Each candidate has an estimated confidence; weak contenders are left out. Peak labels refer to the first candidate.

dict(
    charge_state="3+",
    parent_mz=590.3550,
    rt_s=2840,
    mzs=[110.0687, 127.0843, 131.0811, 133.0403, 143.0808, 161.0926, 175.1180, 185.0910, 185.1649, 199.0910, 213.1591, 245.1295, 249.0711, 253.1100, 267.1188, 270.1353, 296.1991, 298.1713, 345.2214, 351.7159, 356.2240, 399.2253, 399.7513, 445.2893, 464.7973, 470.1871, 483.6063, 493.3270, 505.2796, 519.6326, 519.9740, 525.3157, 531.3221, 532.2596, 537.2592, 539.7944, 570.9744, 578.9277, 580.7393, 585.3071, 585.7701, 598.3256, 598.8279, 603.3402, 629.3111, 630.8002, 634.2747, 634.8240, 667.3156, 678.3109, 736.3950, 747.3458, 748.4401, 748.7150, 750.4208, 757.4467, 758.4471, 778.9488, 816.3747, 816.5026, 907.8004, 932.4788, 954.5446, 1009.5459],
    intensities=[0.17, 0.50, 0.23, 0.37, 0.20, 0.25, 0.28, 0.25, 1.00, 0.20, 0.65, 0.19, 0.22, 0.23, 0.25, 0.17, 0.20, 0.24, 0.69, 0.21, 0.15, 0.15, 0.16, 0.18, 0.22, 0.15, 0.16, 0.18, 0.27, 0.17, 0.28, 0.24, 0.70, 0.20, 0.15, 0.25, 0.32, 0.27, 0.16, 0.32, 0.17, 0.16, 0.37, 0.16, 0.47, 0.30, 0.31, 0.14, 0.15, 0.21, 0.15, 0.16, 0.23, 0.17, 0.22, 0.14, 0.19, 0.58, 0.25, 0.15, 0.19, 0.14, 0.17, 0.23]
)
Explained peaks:
175.1180: y1
185.1649: a2
213.1591: b2
345.2214: y3
351.7159: y6²⁺
464.7973: y8²⁺
519.6326: y14³⁺
531.3221: y5
629.3111: int. PSITTE
778.9488: y14²⁺
954.5446: b9
Best candidate: VLPSITTEILK(carb)SVVAR (confidence 40%)
Precursor neutral mass: 1768.043 Da

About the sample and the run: In terms of species, the sample is from Homo sapiens. Experimental condition: strain: HepaRG; material: differentiated HepaRG cells. The digesting enzyme was trypsin. Recorded on 6550 iFunnel Q-TOF LC/MS.